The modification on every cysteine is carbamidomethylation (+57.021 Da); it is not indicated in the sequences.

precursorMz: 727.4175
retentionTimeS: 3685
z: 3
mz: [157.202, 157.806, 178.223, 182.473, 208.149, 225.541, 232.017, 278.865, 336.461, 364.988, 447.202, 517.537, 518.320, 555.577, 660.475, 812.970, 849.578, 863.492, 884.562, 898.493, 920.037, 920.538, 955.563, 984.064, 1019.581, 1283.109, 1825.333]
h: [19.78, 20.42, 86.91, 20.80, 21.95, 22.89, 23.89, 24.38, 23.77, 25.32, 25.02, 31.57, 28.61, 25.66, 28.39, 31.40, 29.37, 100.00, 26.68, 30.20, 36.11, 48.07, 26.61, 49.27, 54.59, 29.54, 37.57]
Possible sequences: {"AAAGALTDLVSAGRIPSLLVER": "90%"}
PTMs: none
Elemental formula: C95H166N28O30
Mass error: -0.8 ppm
Intensity explained: 34%
Backbone bonds with an ion: 5 of 21
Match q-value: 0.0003
Source protein: Lhr helicase/ probable uracil glycosylase (lhr, A0QT91)
Peak labels: 812.97 = y15(2+) | 863.49 = y16(2+) | 920.04 = y17(2+) | 984.06 = y19(2+) | 1019.58 = y20(2+) | 920.54 = y17(2+) isotope

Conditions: The sample material stems from Mycolicibacterium smegmatis. The digesting enzyme was trypsin. MS/MS on Orbitrap Fusion Lumos, fragmentation by HCD.